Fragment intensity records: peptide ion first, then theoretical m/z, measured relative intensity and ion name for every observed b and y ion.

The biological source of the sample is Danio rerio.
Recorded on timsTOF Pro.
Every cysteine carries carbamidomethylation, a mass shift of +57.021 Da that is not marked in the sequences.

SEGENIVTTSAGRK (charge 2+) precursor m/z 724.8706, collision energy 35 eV
274.103|42.8(b3)  360.235|36.2(y3)  403.146|42.8(b4)  431.272|39.0(y4)  517.189|40.9(b5)
518.305|32.4(y5)  619.352|100.0(y6)  630.273|73.3(b6)  720.400|72.4(y7)  729.341|20.0(b7)
819.468|38.1(y8)  932.552|35.2(y9)  1046.595|29.5(y10)  1232.659|8.6(y12)  1302.628|44.8(b13)

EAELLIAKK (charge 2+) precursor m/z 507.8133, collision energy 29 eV
275.208|22.5(y2)  330.130|41.1(b3)  346.245|52.6(y3)  443.214|16.7(b4)  459.329|100.0(y4)
556.298|4.3(b5)  572.413|53.1(y5)  669.382|12.0(b6)  685.497|27.3(y6)  814.540|37.3(y7)
885.577|4.3(y8)

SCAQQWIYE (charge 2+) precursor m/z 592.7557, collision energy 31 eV
248.070|44.8(b2)  311.124|100.0(y2)  319.107|20.6(b3)  447.166|18.7(b4)  575.224|54.2(b5)
761.304|29.0(b6)  866.404|8.4(y6)  874.388|23.4(b7)